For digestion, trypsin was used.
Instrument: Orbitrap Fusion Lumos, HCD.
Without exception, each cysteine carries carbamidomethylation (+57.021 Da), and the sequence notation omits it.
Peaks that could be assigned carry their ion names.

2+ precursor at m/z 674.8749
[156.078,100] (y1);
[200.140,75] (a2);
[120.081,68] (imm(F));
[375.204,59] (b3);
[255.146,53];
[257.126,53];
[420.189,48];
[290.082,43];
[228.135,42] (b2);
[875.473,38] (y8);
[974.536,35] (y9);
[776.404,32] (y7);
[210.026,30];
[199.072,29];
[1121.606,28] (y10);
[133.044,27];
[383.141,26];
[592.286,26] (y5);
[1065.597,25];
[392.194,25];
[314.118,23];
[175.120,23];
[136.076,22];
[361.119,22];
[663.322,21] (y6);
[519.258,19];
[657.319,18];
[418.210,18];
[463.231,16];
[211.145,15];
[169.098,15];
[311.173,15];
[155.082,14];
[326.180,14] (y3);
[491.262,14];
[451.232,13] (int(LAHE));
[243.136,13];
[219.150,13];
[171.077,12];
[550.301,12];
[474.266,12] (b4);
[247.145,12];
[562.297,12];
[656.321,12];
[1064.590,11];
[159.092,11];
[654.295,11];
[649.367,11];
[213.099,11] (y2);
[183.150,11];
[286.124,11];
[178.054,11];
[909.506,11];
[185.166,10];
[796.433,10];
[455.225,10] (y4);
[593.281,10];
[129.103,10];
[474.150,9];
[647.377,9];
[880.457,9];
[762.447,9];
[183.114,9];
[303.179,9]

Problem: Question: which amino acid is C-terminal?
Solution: H, histidine.

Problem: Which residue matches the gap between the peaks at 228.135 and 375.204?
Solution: Gap of 147.069 observed, consistent with residue mass 147.068 for phenylalanine (F).

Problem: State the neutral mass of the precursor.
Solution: 1347.735 Da; that is (m/z − 1.00728) times 2.

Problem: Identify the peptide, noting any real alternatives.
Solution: NLFVVLAHEIGH
How sure: 0.99

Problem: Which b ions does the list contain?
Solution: b2, b3 and b4.

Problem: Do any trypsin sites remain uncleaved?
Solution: No site was missed.

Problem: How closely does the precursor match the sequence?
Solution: Against the calculated m/z of 674.8722, the error is +3.9 ppm.